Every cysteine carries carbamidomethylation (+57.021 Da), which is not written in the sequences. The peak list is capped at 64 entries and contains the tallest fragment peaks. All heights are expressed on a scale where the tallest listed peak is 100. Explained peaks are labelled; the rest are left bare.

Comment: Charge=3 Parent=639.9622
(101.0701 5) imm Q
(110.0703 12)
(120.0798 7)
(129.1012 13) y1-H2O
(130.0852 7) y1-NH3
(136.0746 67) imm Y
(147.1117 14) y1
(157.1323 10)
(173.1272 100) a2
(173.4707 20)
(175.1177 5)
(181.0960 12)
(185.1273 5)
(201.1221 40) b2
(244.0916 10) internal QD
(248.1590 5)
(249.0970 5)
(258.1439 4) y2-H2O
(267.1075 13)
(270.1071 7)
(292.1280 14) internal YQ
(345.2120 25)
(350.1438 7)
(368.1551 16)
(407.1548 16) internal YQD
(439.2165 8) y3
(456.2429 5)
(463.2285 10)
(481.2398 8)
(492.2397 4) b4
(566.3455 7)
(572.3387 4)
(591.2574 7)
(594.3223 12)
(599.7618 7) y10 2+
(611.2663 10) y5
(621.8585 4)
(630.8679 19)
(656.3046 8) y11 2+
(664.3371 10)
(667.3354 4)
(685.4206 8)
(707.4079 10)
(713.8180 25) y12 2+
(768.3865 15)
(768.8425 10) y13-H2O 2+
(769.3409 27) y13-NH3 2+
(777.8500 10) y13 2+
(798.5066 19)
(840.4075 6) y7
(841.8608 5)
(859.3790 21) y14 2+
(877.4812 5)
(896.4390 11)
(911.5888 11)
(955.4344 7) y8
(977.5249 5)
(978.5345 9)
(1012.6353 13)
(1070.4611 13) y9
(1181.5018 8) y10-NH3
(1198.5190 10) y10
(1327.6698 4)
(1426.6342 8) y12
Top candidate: SLYQDIQDDTKGDYEK
Certainty: 99%
Modifications: none; Precursor error: +0.4 ppm; Explained intensity: 57%; Precursor neutral mass: 1916.865 Da; Residues the ladder does not order: S1-L2, T10-K11, G12-D13, Y14-E15

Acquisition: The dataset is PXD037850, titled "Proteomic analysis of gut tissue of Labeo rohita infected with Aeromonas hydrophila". Species of origin: Labeo rohita. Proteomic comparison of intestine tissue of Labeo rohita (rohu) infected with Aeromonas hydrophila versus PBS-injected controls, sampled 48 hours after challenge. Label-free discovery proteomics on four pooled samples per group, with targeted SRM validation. Sample conditions: material: intestine tissue; treatment: vehicle (PBS injection); time: 48 hours post infection. Protein digestion was performed with trypsin. Which instrument and fragmentation? Orbitrap Fusion and HCD.